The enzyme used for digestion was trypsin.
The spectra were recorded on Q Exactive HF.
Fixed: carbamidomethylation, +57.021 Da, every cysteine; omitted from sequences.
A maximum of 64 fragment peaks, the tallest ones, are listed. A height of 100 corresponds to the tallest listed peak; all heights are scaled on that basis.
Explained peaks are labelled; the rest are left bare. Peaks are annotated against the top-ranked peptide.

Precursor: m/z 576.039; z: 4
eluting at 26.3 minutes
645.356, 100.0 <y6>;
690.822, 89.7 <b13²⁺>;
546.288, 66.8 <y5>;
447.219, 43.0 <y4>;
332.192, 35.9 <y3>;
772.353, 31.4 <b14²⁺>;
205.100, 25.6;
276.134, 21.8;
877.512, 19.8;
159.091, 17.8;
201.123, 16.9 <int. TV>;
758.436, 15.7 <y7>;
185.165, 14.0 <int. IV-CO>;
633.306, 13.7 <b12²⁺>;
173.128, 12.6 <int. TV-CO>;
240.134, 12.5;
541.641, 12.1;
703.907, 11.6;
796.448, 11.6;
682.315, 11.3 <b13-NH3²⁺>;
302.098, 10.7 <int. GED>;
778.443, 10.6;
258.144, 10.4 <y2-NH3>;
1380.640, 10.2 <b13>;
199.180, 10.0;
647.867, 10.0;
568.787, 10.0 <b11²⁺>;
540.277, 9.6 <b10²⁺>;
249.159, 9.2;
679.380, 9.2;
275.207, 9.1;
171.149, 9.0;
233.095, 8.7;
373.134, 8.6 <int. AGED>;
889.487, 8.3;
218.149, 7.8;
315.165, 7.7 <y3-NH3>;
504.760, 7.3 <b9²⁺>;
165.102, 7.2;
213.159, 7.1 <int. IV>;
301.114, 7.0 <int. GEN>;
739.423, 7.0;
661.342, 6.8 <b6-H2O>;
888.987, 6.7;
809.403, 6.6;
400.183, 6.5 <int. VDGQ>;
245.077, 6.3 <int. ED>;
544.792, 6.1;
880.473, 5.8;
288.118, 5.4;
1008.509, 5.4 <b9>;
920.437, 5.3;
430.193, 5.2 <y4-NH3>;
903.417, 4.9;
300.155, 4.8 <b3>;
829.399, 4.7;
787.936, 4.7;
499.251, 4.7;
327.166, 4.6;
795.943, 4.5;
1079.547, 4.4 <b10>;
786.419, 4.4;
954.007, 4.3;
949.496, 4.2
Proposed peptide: IGENKHTVEAGEDYIVVDGQK (99%)
Modified residues: none; Cleavages seen: 11 of 20; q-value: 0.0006